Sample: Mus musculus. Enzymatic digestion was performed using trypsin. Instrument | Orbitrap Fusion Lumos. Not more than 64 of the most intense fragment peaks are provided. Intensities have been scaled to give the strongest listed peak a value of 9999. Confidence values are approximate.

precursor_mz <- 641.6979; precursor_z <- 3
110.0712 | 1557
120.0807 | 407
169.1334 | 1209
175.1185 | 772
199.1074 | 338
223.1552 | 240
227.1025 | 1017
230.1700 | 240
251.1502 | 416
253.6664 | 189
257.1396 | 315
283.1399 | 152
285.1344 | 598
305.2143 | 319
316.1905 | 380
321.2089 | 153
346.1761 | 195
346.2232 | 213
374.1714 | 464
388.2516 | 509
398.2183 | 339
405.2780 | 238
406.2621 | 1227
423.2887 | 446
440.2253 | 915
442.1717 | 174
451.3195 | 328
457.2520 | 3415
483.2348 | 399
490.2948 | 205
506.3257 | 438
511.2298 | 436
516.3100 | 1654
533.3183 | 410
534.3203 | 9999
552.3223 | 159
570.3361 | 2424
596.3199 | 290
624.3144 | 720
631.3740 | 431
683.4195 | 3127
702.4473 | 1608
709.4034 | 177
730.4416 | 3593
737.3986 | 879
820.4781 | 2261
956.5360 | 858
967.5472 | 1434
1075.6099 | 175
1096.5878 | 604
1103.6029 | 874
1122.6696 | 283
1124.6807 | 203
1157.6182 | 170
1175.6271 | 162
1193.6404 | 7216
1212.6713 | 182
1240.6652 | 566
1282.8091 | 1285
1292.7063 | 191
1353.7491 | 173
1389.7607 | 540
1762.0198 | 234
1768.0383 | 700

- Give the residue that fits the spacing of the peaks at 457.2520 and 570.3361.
  The gap equals 113.0841 and corresponds to leucine or isoleucine (L/I), which has a residue mass of 113.0841.

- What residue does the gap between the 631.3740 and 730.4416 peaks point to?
  A gap of 99.0676 fits valine (V), residue mass 99.0684.

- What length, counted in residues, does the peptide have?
  14 amino acid residues.

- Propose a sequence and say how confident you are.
  1. [TMTpro]-TQPVPEFHLLPGQR: 99%

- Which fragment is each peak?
  110.0712 (immonium H), 120.0807 (immonium F), 175.1185 (y1), 199.1074 (internal PE-28), 223.1552 (internal HL-28), 227.1025 (internal PE), 251.1502 (internal HL), 257.1396 (internal FH-28), 283.1399 (internal PGQ), 285.1344 (internal FH), 305.2143 (intact tag), 374.1714 (internal PEF), 398.2183 (internal FHL), 406.2621 (b1), 440.2253 (y4-17), 457.2520 (y4), 506.3257 (a2), 511.2298 (internal PEFH), 516.3100 (b2-18), 534.3203 (b2), 570.3361 (y5), 624.3144 (internal PEFHL), 631.3740 (b3), 683.4195 (y6), 702.4473 (a4), 730.4416 (b4), 737.3986 (internal PEFHLL), 820.4781 (y7), 956.5360 (b6), 967.5472 (y8), 1075.6099 (a7), 1096.5878 (y9), 1103.6029 (b7), 1175.6271 (y10-18), 1193.6404 (y10), 1212.6713 (a8), 1240.6652 (b8), 1292.7063 (y11), 1353.7491 (b9), 1389.7607 (y12)

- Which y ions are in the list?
  y1, y4, y5, y6, y7, y8, y9, y10, y11 and y12.